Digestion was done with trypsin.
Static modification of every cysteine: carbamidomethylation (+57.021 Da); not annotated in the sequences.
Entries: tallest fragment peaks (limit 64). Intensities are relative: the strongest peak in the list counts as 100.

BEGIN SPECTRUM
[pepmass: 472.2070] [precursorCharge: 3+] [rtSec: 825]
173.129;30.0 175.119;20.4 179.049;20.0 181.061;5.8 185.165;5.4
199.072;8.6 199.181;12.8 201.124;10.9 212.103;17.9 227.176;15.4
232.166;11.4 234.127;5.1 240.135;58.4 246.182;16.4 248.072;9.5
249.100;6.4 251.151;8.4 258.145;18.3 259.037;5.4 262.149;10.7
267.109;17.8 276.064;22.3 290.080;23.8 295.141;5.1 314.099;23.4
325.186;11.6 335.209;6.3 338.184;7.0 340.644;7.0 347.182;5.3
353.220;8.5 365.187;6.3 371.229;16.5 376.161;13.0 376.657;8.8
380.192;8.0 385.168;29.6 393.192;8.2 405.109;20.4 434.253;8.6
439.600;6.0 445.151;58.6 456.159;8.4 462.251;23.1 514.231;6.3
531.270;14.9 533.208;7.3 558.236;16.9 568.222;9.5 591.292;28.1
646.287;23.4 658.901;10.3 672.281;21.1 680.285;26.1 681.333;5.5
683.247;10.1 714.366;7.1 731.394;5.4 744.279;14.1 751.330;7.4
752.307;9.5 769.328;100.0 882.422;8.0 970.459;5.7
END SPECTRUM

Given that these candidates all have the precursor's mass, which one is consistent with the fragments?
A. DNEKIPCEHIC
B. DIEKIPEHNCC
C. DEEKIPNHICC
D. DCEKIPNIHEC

D, that is, DCEKIPNIHEC.

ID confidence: firm
Interpreted peaks: 769.328 (y6+); 445.151 (y3+); 240.135 (internal EK-H2O); 385.168 (y6++); 591.292 (internal PNIHE); 290.080 (y2-H2O+); 646.287 (b5+); 462.251 (internal PNIH); 276.064 (b2+); 672.281 (y5+); 405.109 (b3+); 179.049 (y1+); 258.145 (internal EK); 212.103 (internal PN); 267.109 (b4++); 558.236 (y4+); 371.229 (internal EKI); 376.161 (y6-H2O++); 325.186 (internal IPN); 752.307 (y6-NH3+); 248.072 (a2+); 376.657 (y6-NH3++); 353.220 (internal EKI-H2O); 251.151 (internal IH); 380.192 (internal IHE); 882.422 (y7+); 751.330 (y6-H2O+); 533.208 (b4+); 970.459 (b8+)